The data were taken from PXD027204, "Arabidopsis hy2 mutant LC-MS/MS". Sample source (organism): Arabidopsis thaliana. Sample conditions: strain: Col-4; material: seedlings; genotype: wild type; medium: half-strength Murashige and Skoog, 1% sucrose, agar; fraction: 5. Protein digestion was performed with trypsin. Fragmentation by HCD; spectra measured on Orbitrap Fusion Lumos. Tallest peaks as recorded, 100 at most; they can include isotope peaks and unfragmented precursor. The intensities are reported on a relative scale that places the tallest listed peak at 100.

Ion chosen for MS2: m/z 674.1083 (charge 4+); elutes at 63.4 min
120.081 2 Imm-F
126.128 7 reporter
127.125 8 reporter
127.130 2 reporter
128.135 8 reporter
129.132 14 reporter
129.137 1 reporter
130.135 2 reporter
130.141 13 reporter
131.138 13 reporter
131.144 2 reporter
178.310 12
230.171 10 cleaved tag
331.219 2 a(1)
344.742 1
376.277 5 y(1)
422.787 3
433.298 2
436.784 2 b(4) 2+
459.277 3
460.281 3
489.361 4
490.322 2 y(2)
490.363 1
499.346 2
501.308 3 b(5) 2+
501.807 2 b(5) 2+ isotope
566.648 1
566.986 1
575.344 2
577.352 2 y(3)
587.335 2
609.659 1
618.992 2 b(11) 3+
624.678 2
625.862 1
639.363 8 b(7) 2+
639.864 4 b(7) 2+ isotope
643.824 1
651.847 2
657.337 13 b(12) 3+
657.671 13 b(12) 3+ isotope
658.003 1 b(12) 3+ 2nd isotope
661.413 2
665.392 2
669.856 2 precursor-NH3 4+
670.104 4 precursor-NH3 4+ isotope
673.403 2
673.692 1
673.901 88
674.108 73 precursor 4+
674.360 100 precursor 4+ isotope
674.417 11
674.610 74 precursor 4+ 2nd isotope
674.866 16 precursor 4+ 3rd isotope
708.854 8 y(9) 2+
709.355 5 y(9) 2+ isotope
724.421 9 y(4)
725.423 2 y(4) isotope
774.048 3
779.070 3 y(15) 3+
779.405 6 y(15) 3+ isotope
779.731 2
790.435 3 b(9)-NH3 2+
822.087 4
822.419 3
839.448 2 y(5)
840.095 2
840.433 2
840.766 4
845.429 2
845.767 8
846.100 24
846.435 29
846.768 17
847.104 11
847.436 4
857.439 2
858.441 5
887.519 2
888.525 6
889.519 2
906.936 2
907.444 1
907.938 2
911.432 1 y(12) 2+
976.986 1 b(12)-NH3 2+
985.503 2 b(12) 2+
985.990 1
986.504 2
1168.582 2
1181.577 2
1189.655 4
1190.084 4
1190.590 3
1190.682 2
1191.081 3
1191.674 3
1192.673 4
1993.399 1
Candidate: (+229.16)-EK(+229.16)GVEFEYREEDFSNK(+229.16), probability 99%
PTMs: a TMT 6/10/11-plex tag on the N-terminus, a TMT 6/10/11-plex tag on K2 and a TMT 6/10/11-plex tag on K16; Chemical formula: C112[13C]12H188N25[15N]3O38; Theoretical neutral mass: 2692.3953 Da; Matched intensity: 59%; Cleavages seen: 9 of 15; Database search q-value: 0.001; Precursor neutral mass: 2692.404 Da; Stretches of unproven order: K2-V4, F6-E7, Y8-E11